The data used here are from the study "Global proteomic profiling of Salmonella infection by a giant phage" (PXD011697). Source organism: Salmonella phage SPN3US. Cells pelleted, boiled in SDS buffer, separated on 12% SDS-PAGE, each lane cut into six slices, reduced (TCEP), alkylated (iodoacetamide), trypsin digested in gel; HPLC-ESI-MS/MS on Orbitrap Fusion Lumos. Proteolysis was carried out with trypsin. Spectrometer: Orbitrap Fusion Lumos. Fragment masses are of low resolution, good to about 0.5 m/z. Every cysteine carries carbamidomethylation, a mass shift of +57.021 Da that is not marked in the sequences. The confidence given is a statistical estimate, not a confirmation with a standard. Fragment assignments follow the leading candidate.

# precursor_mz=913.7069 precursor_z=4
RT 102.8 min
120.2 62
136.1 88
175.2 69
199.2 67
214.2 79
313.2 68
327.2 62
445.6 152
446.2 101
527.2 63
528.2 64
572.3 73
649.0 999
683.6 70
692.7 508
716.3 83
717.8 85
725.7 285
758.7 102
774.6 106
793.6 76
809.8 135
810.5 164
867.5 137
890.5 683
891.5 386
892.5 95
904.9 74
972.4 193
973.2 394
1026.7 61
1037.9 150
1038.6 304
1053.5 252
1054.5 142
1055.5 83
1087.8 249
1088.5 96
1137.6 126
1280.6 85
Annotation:
ion	m/z
imm F	120.2
imm Y	136.1
y1	175.2
b2	214.2
y3-H2O	327.2
y8(2+)	445.6
y4	446.2
y9(2+)	527.2
b5	572.3
b17(3+)	649.0
b18(3+)	692.7
b12(2+)	717.8
b19(3+)	725.7
b20(3+)	758.7
b13(2+)	774.6
y7	793.6
b14(2+)	809.8
b23(3+)	867.5
y8	890.5
y8+i	891.5
b17(2+)	972.4
b27(3+)	1026.7
b18(2+)	1037.9
y9	1053.5
y9+i	1054.5
b19(2+)	1087.8
y11	1280.6
Candidate: RGQDDAIM[+15.9949]EQHHIAPIDMVVVNLYPFAETVAR [99%]
Mods: oxidation on M8; Monoisotopic mass: 3650.7974 Da; Share of listed intensity explained: 76%; Backbone bonds with an ion: 16 of 31; Neutral mass: 3650.798 Da; Order not fixed by the main ion series: R1-G2, Q3-D5, A6-H12, P15-D17, N22-L23, F26-A27, T29-A31